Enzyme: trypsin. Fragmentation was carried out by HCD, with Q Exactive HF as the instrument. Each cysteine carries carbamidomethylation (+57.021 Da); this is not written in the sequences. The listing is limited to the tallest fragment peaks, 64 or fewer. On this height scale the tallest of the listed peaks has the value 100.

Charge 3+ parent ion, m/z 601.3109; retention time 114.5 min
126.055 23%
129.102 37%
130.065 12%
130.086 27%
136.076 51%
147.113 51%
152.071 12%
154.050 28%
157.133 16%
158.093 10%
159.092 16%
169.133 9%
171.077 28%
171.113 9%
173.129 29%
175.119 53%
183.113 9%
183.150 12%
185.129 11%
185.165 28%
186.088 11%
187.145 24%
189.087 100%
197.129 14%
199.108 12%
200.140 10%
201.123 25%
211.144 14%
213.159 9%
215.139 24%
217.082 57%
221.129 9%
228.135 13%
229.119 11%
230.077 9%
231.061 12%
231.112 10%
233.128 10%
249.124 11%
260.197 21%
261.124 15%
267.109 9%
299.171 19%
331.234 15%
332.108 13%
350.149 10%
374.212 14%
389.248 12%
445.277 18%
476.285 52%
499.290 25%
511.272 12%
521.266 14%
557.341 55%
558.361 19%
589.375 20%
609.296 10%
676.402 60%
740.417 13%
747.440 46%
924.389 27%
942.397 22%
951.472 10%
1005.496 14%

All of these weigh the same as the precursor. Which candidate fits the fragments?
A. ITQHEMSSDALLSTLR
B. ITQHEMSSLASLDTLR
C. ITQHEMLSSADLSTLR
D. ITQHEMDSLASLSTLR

It's D: ITQHEMDSLASLSTLR.

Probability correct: 99%
Marked peaks: 158.093 (y1-NH3+) | 175.119 (y1+) | 187.145 (a2+) | 197.129 (b2-H2O+) | 215.139 (b2+) | 389.248 (y3+) | 476.285 (y4+) | 589.375 (y5+) | 609.296 (b5+) | 676.402 (y6+) | 747.440 (y7+) | 924.389 (b8-H2O+) | 942.397 (b8+)